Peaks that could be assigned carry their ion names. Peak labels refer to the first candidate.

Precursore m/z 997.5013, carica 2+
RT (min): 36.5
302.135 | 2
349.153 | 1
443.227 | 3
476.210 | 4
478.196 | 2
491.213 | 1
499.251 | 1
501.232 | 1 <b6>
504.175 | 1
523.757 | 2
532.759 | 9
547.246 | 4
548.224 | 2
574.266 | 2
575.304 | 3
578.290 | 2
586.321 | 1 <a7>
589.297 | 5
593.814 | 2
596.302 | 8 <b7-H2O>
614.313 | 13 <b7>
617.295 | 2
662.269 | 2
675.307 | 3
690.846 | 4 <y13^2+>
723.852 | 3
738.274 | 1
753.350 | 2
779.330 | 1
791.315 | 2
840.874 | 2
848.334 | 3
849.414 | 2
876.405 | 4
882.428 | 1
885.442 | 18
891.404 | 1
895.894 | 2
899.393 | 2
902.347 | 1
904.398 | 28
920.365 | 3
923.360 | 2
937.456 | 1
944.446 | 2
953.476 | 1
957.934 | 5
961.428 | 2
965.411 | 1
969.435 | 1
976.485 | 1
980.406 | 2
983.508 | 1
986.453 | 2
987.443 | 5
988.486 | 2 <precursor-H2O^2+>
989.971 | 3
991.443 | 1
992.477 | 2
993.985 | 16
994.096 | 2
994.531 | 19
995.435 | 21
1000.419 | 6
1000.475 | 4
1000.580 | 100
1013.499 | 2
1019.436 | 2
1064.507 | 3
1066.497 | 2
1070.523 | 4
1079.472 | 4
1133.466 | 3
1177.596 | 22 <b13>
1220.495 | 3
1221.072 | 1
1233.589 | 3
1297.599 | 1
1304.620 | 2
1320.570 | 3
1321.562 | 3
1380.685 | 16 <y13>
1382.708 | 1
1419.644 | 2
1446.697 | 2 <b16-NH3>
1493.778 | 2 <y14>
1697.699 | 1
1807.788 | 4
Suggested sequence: TGPSSALPGPSPQQASDQLR (60%) or anything else (40%)
Neutral mass: 1992.988 Da

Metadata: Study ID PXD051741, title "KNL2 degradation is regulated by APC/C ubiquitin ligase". The sample derives from Arabidopsis thaliana. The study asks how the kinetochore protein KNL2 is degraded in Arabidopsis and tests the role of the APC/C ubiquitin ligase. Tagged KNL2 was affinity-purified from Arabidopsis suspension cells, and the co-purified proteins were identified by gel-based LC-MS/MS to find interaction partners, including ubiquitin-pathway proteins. Sample conditions: extract: IgG bead affinity purification, in-gel tryptic digest. The peptides come from proteins digested with trypsin. Spectra from maXis.